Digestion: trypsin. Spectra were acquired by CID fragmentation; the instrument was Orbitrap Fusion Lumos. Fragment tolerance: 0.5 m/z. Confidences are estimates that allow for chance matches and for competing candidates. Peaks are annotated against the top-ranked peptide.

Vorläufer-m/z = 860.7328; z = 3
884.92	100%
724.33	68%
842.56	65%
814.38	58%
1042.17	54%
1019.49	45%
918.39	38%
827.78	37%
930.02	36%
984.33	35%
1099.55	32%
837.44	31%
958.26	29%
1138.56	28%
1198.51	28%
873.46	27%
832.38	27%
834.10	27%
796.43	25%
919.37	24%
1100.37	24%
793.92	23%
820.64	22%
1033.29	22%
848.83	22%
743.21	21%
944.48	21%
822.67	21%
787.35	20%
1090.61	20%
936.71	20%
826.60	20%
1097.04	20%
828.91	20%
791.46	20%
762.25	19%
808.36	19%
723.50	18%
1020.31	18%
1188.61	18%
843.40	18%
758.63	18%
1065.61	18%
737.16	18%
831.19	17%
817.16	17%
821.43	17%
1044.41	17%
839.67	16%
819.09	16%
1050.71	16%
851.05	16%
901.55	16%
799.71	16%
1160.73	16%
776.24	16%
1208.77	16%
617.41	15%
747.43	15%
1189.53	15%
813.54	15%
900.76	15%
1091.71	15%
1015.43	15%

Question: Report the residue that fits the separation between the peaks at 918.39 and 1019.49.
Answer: Between the peaks lies a gap of 101.10, matching threonine (T), for which the residue mass is 101.05.

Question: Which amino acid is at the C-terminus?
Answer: Lysine [K].

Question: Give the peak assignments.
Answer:
- 1042.17: y16^2
- 1019.49: y8
- 918.39: y7
- 1099.55: y17^2
- 1198.51: y19^2
- 919.37: y7 iso1
- 1020.31: y8 iso1
- 758.63: y11^2
- 1065.61: b10
- 617.41: y5

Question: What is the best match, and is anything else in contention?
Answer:
1. AIVVDPLNGWM[+15.9949]YWTDWEEDPK (99%)

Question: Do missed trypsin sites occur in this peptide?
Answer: None.

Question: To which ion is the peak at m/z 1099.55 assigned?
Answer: m/z: 1099.55 | Ion: y17^2 | Description: the last 17 residues (DPLNGWMYWTDWEEDPK), charge 2+

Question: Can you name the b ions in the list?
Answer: b10.